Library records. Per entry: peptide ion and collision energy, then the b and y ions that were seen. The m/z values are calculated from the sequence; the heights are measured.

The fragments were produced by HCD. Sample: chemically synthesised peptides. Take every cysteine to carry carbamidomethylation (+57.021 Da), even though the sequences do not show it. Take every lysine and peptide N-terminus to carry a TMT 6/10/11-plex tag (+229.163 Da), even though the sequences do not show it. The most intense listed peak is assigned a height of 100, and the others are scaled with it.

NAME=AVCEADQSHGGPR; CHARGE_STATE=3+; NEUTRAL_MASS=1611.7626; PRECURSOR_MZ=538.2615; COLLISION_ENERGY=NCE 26
175.12: I = 6 y1; 262.14: I = 64 y5++; 272.17: I = 6 y2; 305.66: I = 38 y6++
329.19: I = 21 y3; 369.69: I = 62 y7++; 386.21: I = 100 y4; 400.28: I = 27 b2
427.20: I = 53 y8++; 462.72: I = 63 y9++; 523.27: I = 81 y5; 560.31: I = 42 b3
610.31: I = 68 y6; 614.28: I = 43 b9++; 642.80: I = 27 b10++; 671.31: I = 13 b11++
689.35: I = 90 b4; 738.36: I = 30 y7; 760.39: I = 36 b5; 853.39: I = 43 y8
875.41: I = 86 b6; 924.43: I = 13 y9; 1003.47: I = 23 b7; 1090.50: I = 35 b8
//

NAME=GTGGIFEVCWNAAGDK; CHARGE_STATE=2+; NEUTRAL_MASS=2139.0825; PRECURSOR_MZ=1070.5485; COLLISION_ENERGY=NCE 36
287.19: I = 6 b1; 376.28: I = 100 y1; 388.24: I = 6 b2; 445.26: I = 6 b3
491.30: I = 12 y2; 502.28: I = 22 b4; 548.32: I = 24 y3; 615.37: I = 35 b5
619.36: I = 30 y4; 690.40: I = 21 y5; 762.43: I = 27 b6; 804.44: I = 20 y6
891.48: I = 54 b7; 990.55: I = 42 b8; 1150.58: I = 43 b9; 1249.62: I = 11 y9
1336.66: I = 3 b10; 1378.66: I = 10 y10; 1450.70: I = 15 b11; 1521.74: I = 5 b12
1525.73: I = 15 y11; 1592.77: I = 4 b13; 1764.82: I = 11 b15
//

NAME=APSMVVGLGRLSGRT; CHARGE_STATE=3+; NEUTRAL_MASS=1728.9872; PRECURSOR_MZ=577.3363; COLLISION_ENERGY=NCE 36
120.07: I = 3 y1; 301.21: I = 46 b1; 333.19: I = 3 y3; 373.72: I = 2 y7++
420.22: I = 8 y4; 430.26: I = 2 y8++; 458.77: I = 3 y9++; 485.29: I = 18 b3
508.30: I = 3 y10++; 533.30: I = 15 y5; 557.84: I = 4 y11++; 599.35: I = 11 b10++
616.33: I = 62 b4; 623.36: I = 3 y12++; 666.87: I = 3 y13++; 699.41: I = 2 b12++
715.40: I = 100 b5; 727.92: I = 5 b13++; 814.47: I = 6 b6; 871.49: I = 11 b7
916.53: I = 1 y9; 984.57: I = 1 b8
//

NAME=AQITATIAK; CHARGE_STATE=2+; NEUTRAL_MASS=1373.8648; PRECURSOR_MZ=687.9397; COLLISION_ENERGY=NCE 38
301.21: I = 78 b1; 376.28: I = 58 y1; 429.27: I = 100 b2; 447.31: I = 55 y2
542.35: I = 32 b3; 560.40: I = 18 y3; 643.40: I = 23 b4; 661.44: I = 20 y4
714.43: I = 18 b5; 732.48: I = 17 y5; 815.48: I = 22 b6; 833.53: I = 28 y6
928.57: I = 10 b7; 946.61: I = 10 y7; 999.60: I = 8 b8; 1074.67: I = 8 y8
//

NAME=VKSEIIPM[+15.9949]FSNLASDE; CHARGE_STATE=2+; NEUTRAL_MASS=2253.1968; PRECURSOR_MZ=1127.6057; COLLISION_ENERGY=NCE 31
148.06: I = 1 y1; 263.09: I = 4 y2; 329.24: I = 3 b1; 350.12: I = 3 y3
421.16: I = 4 y4; 534.24: I = 3 y5; 648.28: I = 2 y6; 686.50: I = 5 b2
686.92: I = 12 b8++; 735.32: I = 2 y7; 760.45: I = 12 b9++; 773.53: I = 3 b3
803.97: I = 11 b10++; 860.99: I = 37 b11++; 882.38: I = 2 y8; 902.57: I = 15 b4
917.53: I = 32 b12++; 953.05: I = 12 b13++; 996.57: I = 3 b14++; 1015.66: I = 44 b5
1054.08: I = 4 b15++; 1126.47: I = 15 y10; 1128.74: I = 100 b6; 1372.83: I = 2 b8
1519.90: I = 1 b9
//

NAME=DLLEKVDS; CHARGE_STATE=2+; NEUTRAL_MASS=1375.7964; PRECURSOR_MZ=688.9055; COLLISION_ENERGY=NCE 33
345.20: I = 12 b1; 458.28: I = 7 b2; 529.34: I = 12 b5++; 571.37: I = 6 b3
578.87: I = 16 b6++; 636.38: I = 100 b7++; 677.40: I = 6 y4; 700.41: I = 7 b4
806.45: I = 5 y5; 919.53: I = 4 y6; 1032.61: I = 5 y7
//

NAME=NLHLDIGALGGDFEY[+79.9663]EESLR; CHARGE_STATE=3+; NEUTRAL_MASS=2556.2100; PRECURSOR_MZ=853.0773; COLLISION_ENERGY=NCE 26
175.12: I = 6 y1; 297.68: I = 4 b3++; 354.22: I = 4 b4++; 411.74: I = 36 b5++
468.28: I = 18 b6++; 496.79: I = 59 b7++; 532.31: I = 100 b8++; 576.73: I = 5 y8++
588.85: I = 26 b9++; 617.36: I = 25 b10++; 633.32: I = 5 y5; 645.87: I = 7 b11++
691.27: I = 5 y11++; 703.39: I = 16 b12++; 707.44: I = 4 b4; 747.81: I = 7 y12++
822.47: I = 6 b5; 876.35: I = 8 y6; 1063.61: I = 7 b8; 1152.46: I = 7 y8
1267.49: I = 6 y9; 1324.51: I = 14 y10; 1381.53: I = 34 y11; 1494.61: I = 6 y12
1622.67: I = 5 y14
//

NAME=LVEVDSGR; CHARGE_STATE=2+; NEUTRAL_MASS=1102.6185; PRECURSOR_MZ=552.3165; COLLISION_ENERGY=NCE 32
175.12: I = 12 y1; 232.14: I = 2 y2; 319.17: I = 100 y3; 343.25: I = 15 b1
434.20: I = 2 y4; 442.32: I = 9 b2; 533.27: I = 10 y5; 571.37: I = 18 b3
662.31: I = 6 y6; 670.43: I = 7 b4; 761.38: I = 14 y7; 785.46: I = 70 b5
872.49: I = 5 b6; 929.51: I = 6 b7
//

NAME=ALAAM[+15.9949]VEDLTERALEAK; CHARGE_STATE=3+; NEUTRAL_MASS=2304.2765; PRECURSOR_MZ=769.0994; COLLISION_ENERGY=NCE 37
301.21: I = 33 b1; 376.28: I = 19 y1; 414.29: I = 27 b2; 447.31: I = 31 y2
458.79: I = 24 y6++; 485.33: I = 28 b3; 523.31: I = 4 y7++; 556.37: I = 24 b4
573.84: I = 4 y8++; 576.36: I = 19 y3; 630.38: I = 100 y9++; 687.89: I = 21 y10++
689.44: I = 15 y4; 703.40: I = 9 b5; 752.41: I = 6 y11++; 760.48: I = 23 y5
773.41: I = 2 b12++; 801.95: I = 11 y12++; 802.47: I = 12 b6; 865.47: I = 5 b14++
875.47: I = 1 y13++; 910.98: I = 3 y14++; 916.58: I = 1 y6; 929.99: I = 4 b15++
931.51: I = 4 b7; 946.50: I = 4 y15++; 965.51: I = 1 b16++; 1003.05: I = 5 y16++
1046.54: I = 11 b8; 1146.67: I = 1 y8; 1159.62: I = 2 b9; 1259.75: I = 2 y9
1374.78: I = 1 y10; 1503.82: I = 1 y11; 1602.89: I = 2 y12
//